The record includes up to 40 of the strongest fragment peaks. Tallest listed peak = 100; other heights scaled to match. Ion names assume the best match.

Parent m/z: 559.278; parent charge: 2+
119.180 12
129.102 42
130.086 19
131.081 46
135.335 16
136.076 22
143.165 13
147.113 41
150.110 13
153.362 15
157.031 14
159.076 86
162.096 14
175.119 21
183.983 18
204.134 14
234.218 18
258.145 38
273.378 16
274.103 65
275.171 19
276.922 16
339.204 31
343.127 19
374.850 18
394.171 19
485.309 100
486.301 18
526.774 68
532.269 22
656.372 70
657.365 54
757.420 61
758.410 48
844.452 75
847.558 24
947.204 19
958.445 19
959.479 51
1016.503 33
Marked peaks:
mz,ion
129.102,y_1-H2O
130.086,y_1-NH3
131.081,a_2
147.113,y_1
159.076,b_2
258.145,y_2-NH3
274.103,b_3
275.171,y_2
339.204,internal PLQ
343.127,b_4-H2O
485.309,y_4
656.372,y_6
757.420,y_7
844.452,y_8
959.479,y_9
1016.503,y_10
Leading candidate: TGN(+0.98)STGNPLQK, 99%
Molecular formula: C45H76N14O19 | Theoretical neutral mass: 1116.5411 Da | Cleavages seen: 8 of 10 | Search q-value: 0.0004 | Measured neutral mass: 1116.541 Da | Residues the ladder does not order: G6-N7, P8-L9

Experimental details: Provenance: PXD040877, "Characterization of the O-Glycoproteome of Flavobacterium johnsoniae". The sample comes from Flavobacterium johnsoniae UW101. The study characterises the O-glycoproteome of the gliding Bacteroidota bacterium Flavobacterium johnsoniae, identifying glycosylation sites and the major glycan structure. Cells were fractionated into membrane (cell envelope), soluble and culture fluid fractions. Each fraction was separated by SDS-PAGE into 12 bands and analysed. Conditions of this sample: strain: UW101; extract: SDS-PAGE gel bands, trypsin digest. The protease used was trypsin. Tandem mass spectra were obtained on Orbitrap Fusion Lumos.